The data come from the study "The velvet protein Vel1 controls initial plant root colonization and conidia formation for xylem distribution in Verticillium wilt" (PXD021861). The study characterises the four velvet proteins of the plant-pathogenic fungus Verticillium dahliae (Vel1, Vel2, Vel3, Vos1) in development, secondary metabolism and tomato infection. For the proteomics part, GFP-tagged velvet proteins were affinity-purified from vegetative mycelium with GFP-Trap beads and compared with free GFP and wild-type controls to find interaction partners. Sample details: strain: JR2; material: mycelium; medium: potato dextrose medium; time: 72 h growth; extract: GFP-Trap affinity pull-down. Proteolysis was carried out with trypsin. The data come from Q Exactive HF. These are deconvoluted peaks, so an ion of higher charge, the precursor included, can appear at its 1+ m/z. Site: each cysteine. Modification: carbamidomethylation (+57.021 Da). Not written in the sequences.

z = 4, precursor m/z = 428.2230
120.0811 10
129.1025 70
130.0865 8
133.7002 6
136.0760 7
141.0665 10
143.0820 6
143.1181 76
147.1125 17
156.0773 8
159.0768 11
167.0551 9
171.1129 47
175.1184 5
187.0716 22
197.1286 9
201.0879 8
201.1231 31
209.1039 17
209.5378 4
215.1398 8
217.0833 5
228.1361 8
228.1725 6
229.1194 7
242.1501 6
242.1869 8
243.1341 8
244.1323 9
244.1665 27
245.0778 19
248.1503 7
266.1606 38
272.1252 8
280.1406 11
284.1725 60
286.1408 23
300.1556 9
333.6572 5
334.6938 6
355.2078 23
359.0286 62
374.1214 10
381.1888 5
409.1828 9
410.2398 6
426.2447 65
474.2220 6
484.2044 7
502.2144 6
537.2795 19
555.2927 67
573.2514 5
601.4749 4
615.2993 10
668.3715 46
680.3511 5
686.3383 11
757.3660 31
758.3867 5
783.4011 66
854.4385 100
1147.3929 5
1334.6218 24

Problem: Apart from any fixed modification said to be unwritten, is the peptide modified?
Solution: No, there is none to report.

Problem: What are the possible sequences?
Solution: LKDEEAAVADLEAAHK
Certainty: 99%

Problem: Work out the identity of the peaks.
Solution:
129.10: y1-H2O
130.09: y1-NH3
143.08: int(AA)
143.12: int(AV-CO)
147.11: y1
159.08: int(AD-CO)
171.11: int(AV)
187.07: int(AD)
201.09: int(EA)
201.12: int(DL-CO)
209.10: int(AH)
215.14: int(LE-CO)
217.08: int(DE-CO)
229.12: int(DL)
242.15: int(AAV)
242.19: b2
243.13: int(LE)
245.08: int(DE)
266.16: y2-H2O
272.13: int(EAA)
280.14: int(AAH)
284.17: y2
286.14: int(VAD)
300.16: int(ADL)
334.69: y6(2+)
355.21: y3
374.12: int(DEE)
409.18: int(EAAH)
426.24: y4
502.21: int(KDEE)
537.28: y5-H2O
555.29: y5
615.30: b5
668.37: y6
686.34: b6
757.37: b7
783.40: y7
854.44: y8

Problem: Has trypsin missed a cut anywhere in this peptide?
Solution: 1 missed: after K2.

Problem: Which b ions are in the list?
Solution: b2, b5, b6 and b7.

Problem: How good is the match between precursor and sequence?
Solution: m/z (calc) = 428.2231; error = -0.2 ppm.